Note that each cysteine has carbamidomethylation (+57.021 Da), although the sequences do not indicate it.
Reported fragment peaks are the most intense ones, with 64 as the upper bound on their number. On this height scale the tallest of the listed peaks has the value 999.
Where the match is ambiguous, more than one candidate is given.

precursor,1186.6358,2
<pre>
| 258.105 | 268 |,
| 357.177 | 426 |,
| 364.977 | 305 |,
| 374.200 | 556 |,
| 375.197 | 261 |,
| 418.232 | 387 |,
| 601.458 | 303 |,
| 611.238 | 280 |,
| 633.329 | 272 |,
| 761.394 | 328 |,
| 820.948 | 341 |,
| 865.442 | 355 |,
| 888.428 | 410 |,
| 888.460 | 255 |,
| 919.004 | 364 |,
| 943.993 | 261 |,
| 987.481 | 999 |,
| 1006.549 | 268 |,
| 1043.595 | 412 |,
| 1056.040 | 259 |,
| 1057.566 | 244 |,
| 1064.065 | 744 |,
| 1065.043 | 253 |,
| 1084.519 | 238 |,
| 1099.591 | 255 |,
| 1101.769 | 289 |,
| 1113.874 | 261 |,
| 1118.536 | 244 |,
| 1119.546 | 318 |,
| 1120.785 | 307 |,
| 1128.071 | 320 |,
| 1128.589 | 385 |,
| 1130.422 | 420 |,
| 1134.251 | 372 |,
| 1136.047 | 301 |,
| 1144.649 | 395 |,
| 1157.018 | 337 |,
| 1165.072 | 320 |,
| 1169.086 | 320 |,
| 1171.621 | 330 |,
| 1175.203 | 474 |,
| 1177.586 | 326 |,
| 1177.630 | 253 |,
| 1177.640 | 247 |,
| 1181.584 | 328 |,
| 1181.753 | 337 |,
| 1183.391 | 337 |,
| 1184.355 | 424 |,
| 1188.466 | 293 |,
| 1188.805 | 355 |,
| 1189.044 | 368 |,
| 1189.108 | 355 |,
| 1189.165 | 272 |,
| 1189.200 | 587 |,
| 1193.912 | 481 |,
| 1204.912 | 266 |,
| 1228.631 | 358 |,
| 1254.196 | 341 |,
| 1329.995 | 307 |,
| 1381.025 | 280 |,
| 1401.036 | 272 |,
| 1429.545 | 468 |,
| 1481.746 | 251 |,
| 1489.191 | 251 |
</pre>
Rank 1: FLEQQNQVLQTKWELLQQV (confidence 60%)
Measured neutral mass: 2371.257 Da
Peak annotations:
- 987.481: b8
- 1064.065: b17^2+
- 374.200: y3
- 357.177: y3-NH3
- 1043.595: y8
- 888.428: b7
- 1144.649: y9
- 919.004: y15-H2O^2+
- 1228.631: b10
- 1177.630: precursor-H2O^2+

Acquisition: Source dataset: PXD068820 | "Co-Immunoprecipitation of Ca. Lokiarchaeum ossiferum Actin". Sample origin: Candidatus Lokiarchaeum ossiferum. Sample conditions: material: formaldehyde-crosslinked cell lysate; treatment: anti-Lokiactin antibody pull-down; extract: immunoprecipitation, on-bead digest. The digesting enzyme was trypsin. The instrument in this experiment was timsTOF HT.